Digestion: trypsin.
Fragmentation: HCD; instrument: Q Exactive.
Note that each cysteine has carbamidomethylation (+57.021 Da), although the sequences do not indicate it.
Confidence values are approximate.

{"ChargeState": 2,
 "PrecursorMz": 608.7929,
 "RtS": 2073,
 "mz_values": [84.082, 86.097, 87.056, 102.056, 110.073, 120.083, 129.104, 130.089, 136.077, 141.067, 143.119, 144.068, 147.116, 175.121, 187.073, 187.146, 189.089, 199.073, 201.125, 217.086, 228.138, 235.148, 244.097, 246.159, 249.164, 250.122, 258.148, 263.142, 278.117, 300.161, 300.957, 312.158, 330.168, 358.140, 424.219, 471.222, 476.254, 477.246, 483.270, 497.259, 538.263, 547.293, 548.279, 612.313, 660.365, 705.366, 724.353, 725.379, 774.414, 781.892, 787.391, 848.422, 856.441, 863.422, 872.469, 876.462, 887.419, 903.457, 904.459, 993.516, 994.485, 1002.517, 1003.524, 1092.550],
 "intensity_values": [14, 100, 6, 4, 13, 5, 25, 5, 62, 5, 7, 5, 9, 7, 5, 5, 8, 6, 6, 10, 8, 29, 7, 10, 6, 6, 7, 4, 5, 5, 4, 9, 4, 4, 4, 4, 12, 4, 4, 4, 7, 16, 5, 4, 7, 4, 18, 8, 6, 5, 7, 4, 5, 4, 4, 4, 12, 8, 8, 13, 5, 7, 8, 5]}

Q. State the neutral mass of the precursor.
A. 1215.571 Da, obtained as 2 × (m/z − 1.00728).

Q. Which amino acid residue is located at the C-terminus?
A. Lysine, symbol K.

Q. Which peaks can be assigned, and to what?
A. 147.12 y1 +K; 424.22 y3 +NY; 538.26 y4 +N; 724.35 y5 +W; 887.42 y6 +Y; 217.09 b2 +DT; 330.17 b3 +L; 129.10 y1-H2O; 130.09 y1-NH3; 199.07 b2-H2O; 312.16 b3-H2O; 189.09 a2; 250.12 NY-CO internal; 278.12 NY internal; 84.08 imm(K-NH3); 86.10 imm(L/I); 87.06 imm(N); 136.08 imm(Y)

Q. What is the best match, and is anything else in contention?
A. {"DTLYWNNYK": "99%"}

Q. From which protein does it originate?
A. U3 small nucleolar RNA-associated protein 15 homolog (UTP15, Q8TED0), residues 22 to 30.